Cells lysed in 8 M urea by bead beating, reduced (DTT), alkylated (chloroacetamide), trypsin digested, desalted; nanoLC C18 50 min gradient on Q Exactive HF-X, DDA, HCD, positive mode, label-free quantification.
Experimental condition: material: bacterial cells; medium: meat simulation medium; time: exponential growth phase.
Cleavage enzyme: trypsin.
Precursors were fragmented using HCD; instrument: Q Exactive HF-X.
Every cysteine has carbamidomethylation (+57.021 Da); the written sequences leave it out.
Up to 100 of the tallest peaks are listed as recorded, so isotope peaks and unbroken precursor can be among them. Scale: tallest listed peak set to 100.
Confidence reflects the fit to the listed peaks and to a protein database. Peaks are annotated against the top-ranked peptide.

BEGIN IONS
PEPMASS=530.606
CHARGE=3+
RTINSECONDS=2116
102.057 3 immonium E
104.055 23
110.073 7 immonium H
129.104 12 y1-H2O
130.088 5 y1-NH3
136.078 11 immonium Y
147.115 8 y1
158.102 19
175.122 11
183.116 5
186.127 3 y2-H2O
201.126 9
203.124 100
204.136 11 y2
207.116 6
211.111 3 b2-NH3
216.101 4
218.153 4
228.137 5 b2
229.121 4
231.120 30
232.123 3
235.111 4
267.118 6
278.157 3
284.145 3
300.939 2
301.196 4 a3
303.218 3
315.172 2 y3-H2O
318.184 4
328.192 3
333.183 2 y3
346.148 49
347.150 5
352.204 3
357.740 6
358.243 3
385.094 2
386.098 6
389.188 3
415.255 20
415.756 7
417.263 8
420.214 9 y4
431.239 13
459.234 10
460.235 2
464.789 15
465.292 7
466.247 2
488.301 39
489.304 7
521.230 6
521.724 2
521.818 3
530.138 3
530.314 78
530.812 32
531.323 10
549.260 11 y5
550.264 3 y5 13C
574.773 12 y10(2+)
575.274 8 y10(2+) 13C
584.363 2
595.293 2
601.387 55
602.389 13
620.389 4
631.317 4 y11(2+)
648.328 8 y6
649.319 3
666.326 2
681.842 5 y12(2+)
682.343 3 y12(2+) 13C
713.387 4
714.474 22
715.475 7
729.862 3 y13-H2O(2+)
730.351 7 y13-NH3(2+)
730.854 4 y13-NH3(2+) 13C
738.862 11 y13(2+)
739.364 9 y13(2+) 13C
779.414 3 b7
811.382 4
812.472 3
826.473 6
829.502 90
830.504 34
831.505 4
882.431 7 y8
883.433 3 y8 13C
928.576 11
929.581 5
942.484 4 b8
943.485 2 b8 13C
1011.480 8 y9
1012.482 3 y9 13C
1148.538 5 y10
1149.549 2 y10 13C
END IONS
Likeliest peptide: INTLHEAYVESEGK - 0.99
Bond coverage: 13 of 13 | Protein: DUF262 domain-containing protein (CNY62_09885, A0A291KHV5) | Residues: 105-118 | Observed mass: 1588.796 Da | Order not shown by the fragments: none
Probably mixed in: MVDIIANKR, charge 2, m/z 530.31; its peaks: y1 175.122, b2 231.120, y2 303.218, b3 346.148, y3 417.263, b4 459.234, y4 488.301, y5 601.387, y6 714.474, y7 829.502, y8 928.576